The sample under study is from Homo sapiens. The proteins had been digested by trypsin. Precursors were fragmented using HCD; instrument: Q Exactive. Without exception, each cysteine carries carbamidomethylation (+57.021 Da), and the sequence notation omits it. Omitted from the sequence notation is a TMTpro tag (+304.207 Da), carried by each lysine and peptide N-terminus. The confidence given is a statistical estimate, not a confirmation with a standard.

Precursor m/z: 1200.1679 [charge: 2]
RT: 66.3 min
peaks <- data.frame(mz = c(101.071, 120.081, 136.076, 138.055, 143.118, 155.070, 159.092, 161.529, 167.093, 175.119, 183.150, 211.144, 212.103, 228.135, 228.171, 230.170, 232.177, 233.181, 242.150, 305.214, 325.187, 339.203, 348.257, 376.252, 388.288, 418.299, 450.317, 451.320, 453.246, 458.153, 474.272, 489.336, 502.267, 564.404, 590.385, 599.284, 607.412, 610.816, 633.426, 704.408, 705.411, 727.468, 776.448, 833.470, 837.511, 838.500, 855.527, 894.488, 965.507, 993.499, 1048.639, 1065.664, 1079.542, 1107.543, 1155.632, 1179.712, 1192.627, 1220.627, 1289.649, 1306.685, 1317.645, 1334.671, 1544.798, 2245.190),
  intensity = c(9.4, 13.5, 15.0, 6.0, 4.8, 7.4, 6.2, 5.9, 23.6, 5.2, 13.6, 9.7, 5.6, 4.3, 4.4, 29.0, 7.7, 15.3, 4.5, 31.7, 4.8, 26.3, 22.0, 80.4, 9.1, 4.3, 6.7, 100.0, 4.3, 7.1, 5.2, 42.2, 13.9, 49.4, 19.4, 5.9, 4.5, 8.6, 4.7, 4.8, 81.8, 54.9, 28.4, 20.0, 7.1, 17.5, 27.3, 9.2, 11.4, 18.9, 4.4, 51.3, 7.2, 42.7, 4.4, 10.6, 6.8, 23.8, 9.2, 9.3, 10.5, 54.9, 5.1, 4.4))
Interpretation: ALTDAGCNLNPLQYIK, probability 99%
Modified residues: only the fixed ones
Elemental formula: C94[13C]14H177N23[15N]4O31S
Explained intensity: 81%
From protein: Sec1 family domain-containing protein 1 (SCFD1, Q8WVM8)
Protein positions: 479-494
Protein's organism: Homo sapiens
Measured neutral mass: 2398.321 Da
Residues whose order the peaks leave open: P11-L12
Peaks accounted for: [(101.071, "Q immonium"), (136.076, "Y immonium"), (183.150, "int. PL-CO"), (211.144, "int. PL"), (212.103, "int. NP"), (228.135, "int. NL"), (242.150, "int. LQ"), (305.214, "tag ion"), (325.187, "int. LNP"), (339.203, "int. PLQ"), (348.257, "a1+"), (376.252, "b1+"), (451.320, "y1+"), (453.246, "int. NPLQ"), (489.336, "b2+"), (502.267, "int. PLQY"), (564.404, "y2+"), (590.385, "b3+"), (705.411, "b4+"), (727.468, "y3+"), (776.448, "b5+"), (833.470, "b6+"), (837.511, "y4-H2O+"), (838.500, "y4-NH3+"), (855.527, "y4+"), (965.507, "a7+"), (993.499, "b7+"), (1048.639, "y6-NH3+"), (1065.664, "y6+"), (1079.542, "a8+"), (1107.543, "b8+"), (1179.712, "y7+"), (1192.627, "a9+"), (1220.627, "b9+"), (1317.645, "b10-NH3+"), (1334.671, "b10+"), (1544.798, "b12+")]